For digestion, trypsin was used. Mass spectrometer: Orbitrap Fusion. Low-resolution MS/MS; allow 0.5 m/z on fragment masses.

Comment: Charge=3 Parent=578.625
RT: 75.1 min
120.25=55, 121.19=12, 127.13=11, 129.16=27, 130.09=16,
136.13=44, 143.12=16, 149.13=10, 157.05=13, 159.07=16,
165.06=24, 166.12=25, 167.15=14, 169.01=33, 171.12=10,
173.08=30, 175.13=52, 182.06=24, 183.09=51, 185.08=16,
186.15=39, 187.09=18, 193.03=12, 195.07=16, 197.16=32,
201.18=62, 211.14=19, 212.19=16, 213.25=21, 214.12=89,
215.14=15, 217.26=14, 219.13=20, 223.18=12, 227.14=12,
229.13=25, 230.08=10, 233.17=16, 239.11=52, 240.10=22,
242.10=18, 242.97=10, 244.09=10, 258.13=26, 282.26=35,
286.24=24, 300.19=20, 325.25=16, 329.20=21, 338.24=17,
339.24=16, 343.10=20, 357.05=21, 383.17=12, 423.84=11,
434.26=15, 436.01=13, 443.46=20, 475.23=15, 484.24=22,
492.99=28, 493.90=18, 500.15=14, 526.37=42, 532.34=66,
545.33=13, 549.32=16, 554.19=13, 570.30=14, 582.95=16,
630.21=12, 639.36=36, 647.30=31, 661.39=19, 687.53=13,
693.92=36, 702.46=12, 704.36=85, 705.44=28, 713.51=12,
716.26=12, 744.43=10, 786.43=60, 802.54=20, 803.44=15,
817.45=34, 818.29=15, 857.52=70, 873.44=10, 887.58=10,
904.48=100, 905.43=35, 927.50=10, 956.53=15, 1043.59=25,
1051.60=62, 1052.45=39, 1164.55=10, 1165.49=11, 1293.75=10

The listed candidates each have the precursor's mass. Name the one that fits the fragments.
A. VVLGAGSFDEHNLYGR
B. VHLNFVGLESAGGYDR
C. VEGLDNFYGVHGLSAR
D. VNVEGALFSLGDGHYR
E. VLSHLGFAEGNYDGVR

Choice D (VNVEGALFSLGDGHYR). The counts of b and y ions that match are 3 for A, 4 for B, 8 for C, 14 for D and 8 for E.

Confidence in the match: very strong
Peak labels: 120.25 (F immonium) | 136.13 (Y immonium) | 175.13 (y1) | 186.15 (a2) | 197.16 (b2-NH3) | 214.12 (b2) | 338.24 (y2) | 475.23 (y3) | 526.37 (y9++) | 532.34 (y4) | 570.30 (b6) | 582.95 (y10++) | 647.30 (y5) | 704.36 (y6) | 705.44 (y6 isotope) | 817.45 (y7) | 818.29 (y7 isotope) | 904.48 (y8) | 905.43 (y8 isotope) | 1051.60 (y9) | 1052.45 (y9 isotope) | 1164.55 (y10)